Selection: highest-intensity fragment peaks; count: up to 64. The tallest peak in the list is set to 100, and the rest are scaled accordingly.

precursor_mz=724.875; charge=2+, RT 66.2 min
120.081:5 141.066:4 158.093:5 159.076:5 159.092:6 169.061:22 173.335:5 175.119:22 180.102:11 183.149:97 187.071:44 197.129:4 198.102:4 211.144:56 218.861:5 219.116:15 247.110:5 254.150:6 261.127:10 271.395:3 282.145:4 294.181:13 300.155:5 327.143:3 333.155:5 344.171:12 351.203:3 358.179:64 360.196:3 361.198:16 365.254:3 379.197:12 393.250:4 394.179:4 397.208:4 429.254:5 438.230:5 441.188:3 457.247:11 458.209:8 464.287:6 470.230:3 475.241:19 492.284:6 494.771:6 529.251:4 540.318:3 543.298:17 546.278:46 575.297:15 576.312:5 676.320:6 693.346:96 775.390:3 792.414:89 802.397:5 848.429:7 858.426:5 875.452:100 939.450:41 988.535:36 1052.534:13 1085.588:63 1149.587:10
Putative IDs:
- EGLPLM[+15.9949]VFANWR, 99%
Molecular formula: C67H101N17O17S
Theoretical neutral mass: 1447.7282 Da
Share of listed intensity explained: 89%
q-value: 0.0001
Source protein: Acetyl-CoA carboxylase 1 (ACACA, Q13085)
Species: Homo sapiens
Observed mass: 1447.735 Da
Residues the ladder does not order: E1-G2
Annotation: immonium F at 120.081; y1-NH3 at 158.093; a2 at 159.076; immonium W at 159.092; b2-H2O at 169.061; y1 at 175.119; internal LP-CO at 183.149; b2 at 187.071; internal LP at 211.144; internal M[+15.9949]V-CO at 219.116; internal M[+15.9949]V at 247.110; internal LM[+15.9949] at 261.127; b3-H2O at 282.145; b3 at 300.155; internal FAN at 333.155; y2-NH3 at 344.171; internal PLM[+15.9949] at 358.179; internal LM[+15.9949]V at 360.196; y2 at 361.198; b4-H2O at 379.197; internal M[+15.9949]VF at 394.179; b4 at 397.208; y7-CH4SO^2 at 438.230; internal PLM[+15.9949]V at 457.247; y7^2 at 470.230; y3 at 475.241; b5-H2O at 492.284; y4-NH3 at 529.251; y9-CH4SO^2 at 543.298; y4 at 546.278; y9^2 at 575.297; y5-NH3 at 676.320; y5 at 693.346; y6-NH3 at 775.390; y6 at 792.414; y7-CH4SO at 875.452; y7 at 939.450; y8-CH4SO at 988.535; y8 at 1052.534; y9-CH4SO at 1085.588; y9 at 1149.587

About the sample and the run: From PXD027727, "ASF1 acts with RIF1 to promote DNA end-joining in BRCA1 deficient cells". The sample material stems from Homo sapiens. Recorded for this sample: strain: HEK293T; material: cells; genotype: overexpression of SFB-tagged ASF1B; treatment: bait: SFB-ASF1B; extract: tandem affinity purification. Cleavage enzyme: trypsin. Fragmentation by HCD; spectra measured on Q Exactive HF.